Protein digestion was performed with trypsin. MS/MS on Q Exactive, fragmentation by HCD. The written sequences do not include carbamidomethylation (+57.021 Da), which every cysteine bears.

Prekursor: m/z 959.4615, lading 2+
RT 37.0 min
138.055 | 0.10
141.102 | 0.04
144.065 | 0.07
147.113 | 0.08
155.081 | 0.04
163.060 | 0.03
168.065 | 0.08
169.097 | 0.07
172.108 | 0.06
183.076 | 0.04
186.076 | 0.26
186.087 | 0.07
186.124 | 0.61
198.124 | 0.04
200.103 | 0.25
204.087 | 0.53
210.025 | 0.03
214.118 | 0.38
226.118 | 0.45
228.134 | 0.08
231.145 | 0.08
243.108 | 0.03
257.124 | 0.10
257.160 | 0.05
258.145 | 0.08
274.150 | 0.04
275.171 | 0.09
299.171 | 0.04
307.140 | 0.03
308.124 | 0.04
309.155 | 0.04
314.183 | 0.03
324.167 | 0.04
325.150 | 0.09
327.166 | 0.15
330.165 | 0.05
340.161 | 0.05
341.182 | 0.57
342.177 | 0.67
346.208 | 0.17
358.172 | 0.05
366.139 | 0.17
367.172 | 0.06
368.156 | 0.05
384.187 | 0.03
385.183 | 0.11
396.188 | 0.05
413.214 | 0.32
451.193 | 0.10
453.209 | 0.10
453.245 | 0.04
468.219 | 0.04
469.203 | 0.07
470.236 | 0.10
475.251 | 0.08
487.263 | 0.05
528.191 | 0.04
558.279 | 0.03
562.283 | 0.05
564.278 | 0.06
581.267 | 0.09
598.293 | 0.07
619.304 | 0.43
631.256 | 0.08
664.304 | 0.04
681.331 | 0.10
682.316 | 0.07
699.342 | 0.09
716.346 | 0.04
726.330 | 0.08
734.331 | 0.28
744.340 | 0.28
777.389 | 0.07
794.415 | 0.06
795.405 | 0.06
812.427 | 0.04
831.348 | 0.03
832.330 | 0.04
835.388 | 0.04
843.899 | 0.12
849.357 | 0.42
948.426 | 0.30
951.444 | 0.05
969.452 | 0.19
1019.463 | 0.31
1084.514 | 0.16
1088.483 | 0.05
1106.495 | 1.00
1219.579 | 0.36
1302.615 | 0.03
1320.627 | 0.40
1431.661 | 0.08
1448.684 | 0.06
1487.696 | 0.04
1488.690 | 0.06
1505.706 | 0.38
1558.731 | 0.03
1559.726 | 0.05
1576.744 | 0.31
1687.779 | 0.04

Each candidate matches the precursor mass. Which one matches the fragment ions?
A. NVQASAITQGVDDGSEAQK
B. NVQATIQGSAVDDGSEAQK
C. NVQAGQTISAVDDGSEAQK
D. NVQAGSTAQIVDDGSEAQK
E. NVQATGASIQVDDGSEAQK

Best fit: C
b and y ions matched: 14 for A, 17 for B, 23 for C, 17 for D and 14 for E.

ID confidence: secure
Fragment annotation: y11+ 1106.495 | b3+ 342.177 | a2+ 186.124 | y6+ 619.304 | y8+ 849.357 | y13+ 1320.627 | y15+ 1505.706 | b2+ 214.118 | y12+ 1219.579 | b4+ 413.214 | y10+ 1019.463 | y16+ 1576.744 | y9+ 948.426 | y7+ 734.331 | int(QA) 200.103 | y3+ 346.208 | y17-H2O++ 843.899 | int(QAGQ) 385.183 | int(QAG) 257.124 | b7-H2O+ 681.331 | b5-NH3+ 453.209 | b5+ 470.236 | y2+ 275.171 | b3-NH3+ 325.150 | b7+ 699.342 | b6-NH3+ 581.267 | y4+ 475.251 | y14-NH3+ 1431.661 | int(VQ) 228.134 | y1+ 147.113 | y2-NH3+ 258.145 | b6+ 598.293 | b7-NH3+ 682.316 | int(GQ) 186.087 | y14+ 1448.684 | int(QA-CO) 172.108 | b8-H2O+ 794.415 | b8-NH3+ 795.405 | y15-NH3+ 1488.690 | y16-NH3+ 1559.726 | int(AGQT) 358.172 | y2-H2O+ 257.160 | y11-H2O+ 1088.483 | b4-NH3+ 396.188 | y5+ 562.283 | y15-H2O+ 1487.696 | y17-NH3+ 1687.779 | b8+ 812.427 | y8-NH3+ 832.330 | b3-H2O+ 324.167 | int(VQA) 299.171 | y13-H2O+ 1302.615 | a3+ 314.183 | y16-H2O+ 1558.731 | y8-H2O+ 831.348